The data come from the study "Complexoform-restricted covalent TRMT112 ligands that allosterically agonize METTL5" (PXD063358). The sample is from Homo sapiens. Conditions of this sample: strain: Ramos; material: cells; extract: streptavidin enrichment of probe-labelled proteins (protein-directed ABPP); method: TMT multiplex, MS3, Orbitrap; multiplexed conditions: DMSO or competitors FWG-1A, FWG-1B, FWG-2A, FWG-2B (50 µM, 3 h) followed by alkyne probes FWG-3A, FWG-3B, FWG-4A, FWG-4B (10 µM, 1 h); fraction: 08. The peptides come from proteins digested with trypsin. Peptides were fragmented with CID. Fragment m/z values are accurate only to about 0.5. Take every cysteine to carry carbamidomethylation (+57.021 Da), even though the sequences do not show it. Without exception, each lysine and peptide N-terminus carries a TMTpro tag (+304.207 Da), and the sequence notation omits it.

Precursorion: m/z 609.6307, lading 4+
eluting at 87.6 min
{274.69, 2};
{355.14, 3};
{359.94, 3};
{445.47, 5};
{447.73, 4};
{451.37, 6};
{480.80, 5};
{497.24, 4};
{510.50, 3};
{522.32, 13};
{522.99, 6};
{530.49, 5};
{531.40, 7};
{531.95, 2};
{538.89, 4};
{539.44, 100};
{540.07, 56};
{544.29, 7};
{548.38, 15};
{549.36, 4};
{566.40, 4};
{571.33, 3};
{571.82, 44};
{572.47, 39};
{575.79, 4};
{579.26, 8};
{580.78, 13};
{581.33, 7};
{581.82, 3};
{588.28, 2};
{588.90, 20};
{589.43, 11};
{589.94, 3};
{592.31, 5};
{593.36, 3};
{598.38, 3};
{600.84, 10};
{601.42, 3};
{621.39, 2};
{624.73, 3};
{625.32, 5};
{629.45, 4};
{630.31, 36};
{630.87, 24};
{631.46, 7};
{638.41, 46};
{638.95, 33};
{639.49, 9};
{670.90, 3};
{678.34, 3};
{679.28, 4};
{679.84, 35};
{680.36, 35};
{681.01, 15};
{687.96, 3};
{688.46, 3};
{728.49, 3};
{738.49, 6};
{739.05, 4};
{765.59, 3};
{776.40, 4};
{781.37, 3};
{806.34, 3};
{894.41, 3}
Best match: DVQEIATVVVPKPK, high, 99%
Mods: only the fixed ones; Calculated monoisotopic mass: 2434.4981 Da; From protein: Protein LLP homolog (LLPH, Q9BRT6); Protein positions: 43-56; Observed mass: 2434.494 Da; Residues whose order the peaks leave open: D1-E4, I5-V8, P11-K12
Fragment ions: 539.44 = y(4) 2+ | 638.41 = y(6) 2+ | 571.82 = b(8)-H2O 2+ | 630.31 = b(9) 2+ | 680.36 = b(10) 2+ | 588.90 = y(5) 2+ | 548.38 = y(2) | 522.32 = b(7)-H2O 2+ | 580.78 = b(8) 2+ | 451.37 = y(1) | 776.40 = b(4) | 549.36 = y(2) M+1